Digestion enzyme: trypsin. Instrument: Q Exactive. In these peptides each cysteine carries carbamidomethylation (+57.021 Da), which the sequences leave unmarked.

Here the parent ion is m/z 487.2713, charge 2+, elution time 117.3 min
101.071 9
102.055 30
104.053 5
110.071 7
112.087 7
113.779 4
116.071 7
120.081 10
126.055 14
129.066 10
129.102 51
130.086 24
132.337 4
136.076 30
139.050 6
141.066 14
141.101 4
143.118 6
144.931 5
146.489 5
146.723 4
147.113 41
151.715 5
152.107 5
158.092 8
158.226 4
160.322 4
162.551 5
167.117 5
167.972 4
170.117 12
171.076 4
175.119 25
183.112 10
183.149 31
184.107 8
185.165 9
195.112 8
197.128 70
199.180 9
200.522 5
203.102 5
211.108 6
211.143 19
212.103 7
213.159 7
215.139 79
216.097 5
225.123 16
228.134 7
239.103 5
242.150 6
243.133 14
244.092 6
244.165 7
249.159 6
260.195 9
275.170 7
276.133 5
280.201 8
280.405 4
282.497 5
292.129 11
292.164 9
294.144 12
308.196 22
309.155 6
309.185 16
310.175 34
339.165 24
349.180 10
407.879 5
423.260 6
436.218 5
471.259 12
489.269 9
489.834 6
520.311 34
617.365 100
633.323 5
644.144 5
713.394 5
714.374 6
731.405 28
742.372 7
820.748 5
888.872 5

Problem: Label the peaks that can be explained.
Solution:
102.055 → a(1)
129.102 → y(1)-H2O
130.086 → y(1)-NH3
136.076 → immonium Y
147.113 → y(1)
167.117 → internal PP-CO
183.149 → internal PI-CO
184.107 → internal NP-CO
195.112 → internal PP
211.143 → internal PI
212.103 → internal NP
215.139 → a(2)
225.123 → b(2)-H2O
228.134 → internal LN
243.133 → b(2)
292.164 → y(2)-H2O
308.196 → internal PPI
309.155 → internal NPP
309.185 → y(5)++
310.175 → y(2)
339.165 → b(3)-H2O
423.260 → y(3)
436.218 → b(4)-H2O
471.259 → internal PPIY
520.311 → y(4)
617.365 → y(5)
714.374 → y(6)-NH3
731.405 → y(6)

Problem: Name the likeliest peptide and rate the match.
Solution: ELNPPIYK
How sure: 99%

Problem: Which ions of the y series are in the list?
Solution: y1, y2, y3, y4, y5 and y6.